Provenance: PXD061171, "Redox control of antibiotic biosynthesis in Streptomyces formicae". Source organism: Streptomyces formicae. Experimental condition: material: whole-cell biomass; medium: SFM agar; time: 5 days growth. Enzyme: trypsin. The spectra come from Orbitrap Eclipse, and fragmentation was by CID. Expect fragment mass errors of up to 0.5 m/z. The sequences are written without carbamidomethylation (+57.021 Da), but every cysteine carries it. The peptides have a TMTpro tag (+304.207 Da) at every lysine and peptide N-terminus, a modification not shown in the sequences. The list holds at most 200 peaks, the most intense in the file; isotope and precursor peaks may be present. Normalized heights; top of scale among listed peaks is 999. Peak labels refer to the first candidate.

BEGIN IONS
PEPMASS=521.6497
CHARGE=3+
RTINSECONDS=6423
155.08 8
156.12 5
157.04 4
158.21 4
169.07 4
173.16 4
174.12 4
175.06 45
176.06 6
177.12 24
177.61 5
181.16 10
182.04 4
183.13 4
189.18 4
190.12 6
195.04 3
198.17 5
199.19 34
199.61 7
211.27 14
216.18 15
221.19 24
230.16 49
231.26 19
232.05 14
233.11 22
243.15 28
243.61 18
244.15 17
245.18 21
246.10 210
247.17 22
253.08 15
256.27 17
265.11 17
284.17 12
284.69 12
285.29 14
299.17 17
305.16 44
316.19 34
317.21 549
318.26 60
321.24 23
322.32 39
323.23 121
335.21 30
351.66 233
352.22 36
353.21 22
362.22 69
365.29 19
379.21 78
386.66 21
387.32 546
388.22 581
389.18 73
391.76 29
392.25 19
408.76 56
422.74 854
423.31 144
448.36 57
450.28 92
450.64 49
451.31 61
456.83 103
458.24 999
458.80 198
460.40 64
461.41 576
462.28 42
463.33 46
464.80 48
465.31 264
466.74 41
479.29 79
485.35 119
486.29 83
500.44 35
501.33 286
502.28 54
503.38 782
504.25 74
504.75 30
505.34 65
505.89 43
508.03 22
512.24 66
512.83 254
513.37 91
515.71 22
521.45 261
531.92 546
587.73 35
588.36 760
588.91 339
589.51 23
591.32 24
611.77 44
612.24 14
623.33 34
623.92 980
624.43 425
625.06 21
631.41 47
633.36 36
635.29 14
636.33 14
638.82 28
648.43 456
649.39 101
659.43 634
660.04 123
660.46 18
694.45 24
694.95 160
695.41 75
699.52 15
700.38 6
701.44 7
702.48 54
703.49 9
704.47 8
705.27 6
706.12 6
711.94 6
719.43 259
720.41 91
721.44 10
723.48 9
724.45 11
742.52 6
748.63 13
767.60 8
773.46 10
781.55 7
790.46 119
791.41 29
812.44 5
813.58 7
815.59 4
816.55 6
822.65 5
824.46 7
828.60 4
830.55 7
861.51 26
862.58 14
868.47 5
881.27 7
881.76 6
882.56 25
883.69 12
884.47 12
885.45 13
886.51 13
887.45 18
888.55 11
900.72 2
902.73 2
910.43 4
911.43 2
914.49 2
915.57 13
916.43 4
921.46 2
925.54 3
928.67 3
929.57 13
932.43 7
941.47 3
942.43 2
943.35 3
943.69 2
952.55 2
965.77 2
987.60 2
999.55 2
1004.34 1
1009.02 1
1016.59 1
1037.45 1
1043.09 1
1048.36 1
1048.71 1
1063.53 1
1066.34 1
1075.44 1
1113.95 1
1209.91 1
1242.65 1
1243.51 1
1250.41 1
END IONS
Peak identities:
- y1 +R, 175.06
- y2 +A, 246.10
- y3 +A, 317.21
- y4 +A, 388.22
- y5 +L, 501.33
- y6 +F, 648.43
- y7 +A, 719.43
- y8 +A, 790.46
- y9 +A, 861.51
- y10^2 +A, 466.74
- b5, 702.48
- b7^2 +AA, 422.74
- b8^2 +A, 458.24
- b9^2 +F, 531.92
- b10^2 +L, 588.36
- b11^2 +A, 623.92
- b12^2 +A, 659.43
- b13^2 +A, 694.95
- y4 13C, 389.18
- y6 13C, 649.39
- b5 13C, 703.49
- y7 13C, 720.41
- y8 13C, 791.41
- y9 13C, 862.58
Match: AALAAAAAFLAAAR (prob. 0.99)
Theoretical neutral mass: 1561.9265 Da
Precursor mass error: +0.5 ppm
Share of listed intensity explained: 51%
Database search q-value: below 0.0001
Protein's organism: Streptomyces formicae
Order not fixed by the main ion series: A1-A4